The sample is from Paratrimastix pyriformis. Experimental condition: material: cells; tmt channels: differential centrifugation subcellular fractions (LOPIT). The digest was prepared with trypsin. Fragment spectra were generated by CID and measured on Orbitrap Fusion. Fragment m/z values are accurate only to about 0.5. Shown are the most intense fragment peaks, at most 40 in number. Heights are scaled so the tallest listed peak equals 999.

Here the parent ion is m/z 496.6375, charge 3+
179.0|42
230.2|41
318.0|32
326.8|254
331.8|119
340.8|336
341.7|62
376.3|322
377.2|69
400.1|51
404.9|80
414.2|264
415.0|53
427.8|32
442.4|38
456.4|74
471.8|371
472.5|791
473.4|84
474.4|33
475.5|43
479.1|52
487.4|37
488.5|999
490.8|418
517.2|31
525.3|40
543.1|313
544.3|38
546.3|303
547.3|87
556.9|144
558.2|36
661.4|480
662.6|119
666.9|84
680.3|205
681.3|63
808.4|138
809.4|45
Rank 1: (+229.16)-IISHFDGLK(+229.16)
Chance of being right: 0.99
Modified residues: a TMT 6/10/11-plex tag on the N-terminus and a TMT 6/10/11-plex tag on K9
Chemical formula: C64[13C]8H116N14[15N]2O17
Theoretical neutral mass: 1486.8913 Da
Matched intensity: 49%
Backbone bonds with an ion: 5 of 8
From protein: Putative tRNA (cytidine(32)/guanosine(34)-2'-O)-methyltransferase (PAPYR_2419, A0ABQ8UR94)
Position in protein: 101-109
Observed mass: 1486.891 Da
Order not shown by the fragments: I1-I2, S3-H4, G7-L8
Fragment ions:
y4	661.4
precursor-18(3+)	490.8
b6(2+)	471.8
b4(2+)	340.8
y1	376.3
y3	546.3
b5(2+)	414.2
b4	680.3
b8(2+)	556.9
y5	808.4
y3 iso1	547.3
y5(2+)	404.9
y1 iso1	377.2
b4 iso1	681.3
b3-18	525.3
y7(2+)	517.2